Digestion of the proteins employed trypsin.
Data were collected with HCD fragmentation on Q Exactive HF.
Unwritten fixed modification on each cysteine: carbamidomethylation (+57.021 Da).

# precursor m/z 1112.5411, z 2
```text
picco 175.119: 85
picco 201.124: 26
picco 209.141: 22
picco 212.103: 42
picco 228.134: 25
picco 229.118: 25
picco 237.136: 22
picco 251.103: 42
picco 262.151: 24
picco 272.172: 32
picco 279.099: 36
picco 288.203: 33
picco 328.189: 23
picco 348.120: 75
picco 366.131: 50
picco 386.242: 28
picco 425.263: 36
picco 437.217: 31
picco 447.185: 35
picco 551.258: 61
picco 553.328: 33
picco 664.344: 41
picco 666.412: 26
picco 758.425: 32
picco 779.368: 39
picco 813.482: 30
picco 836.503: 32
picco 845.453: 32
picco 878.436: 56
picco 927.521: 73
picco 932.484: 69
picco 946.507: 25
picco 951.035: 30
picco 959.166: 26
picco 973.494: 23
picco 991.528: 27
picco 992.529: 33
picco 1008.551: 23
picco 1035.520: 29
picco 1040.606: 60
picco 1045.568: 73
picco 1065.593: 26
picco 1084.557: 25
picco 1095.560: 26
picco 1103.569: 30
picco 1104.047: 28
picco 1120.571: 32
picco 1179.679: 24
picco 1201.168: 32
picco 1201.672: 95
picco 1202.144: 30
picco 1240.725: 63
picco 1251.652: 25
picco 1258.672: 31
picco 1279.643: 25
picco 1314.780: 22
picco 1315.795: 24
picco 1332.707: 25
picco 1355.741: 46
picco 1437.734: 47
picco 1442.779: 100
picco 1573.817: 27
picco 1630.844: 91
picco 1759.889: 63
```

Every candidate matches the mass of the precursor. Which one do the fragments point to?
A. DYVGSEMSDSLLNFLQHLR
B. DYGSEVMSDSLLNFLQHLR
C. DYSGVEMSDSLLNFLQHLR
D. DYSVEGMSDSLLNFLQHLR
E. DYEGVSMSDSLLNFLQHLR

Which one? D, DYSVEGMSDSLLNFLQHLR.

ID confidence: 0.99
Fragment matches: y1 at 175.119; y2 at 288.203; y3 at 425.263; y4 at 553.328; y5 at 666.412; y6 at 813.482; y7 at 927.521; y8 at 1040.606; y10 at 1240.725; y11 at 1355.741; y12 at 1442.779; y13 at 1573.817; y14 at 1630.844; y15 at 1759.889; y17^2 at 973.494; b2 at 279.099; b3 at 366.131; b3-18 at 348.120; b4-18 at 447.185; a2 at 251.103; SL internal at 201.124; LN internal at 228.134; VE internal at 229.118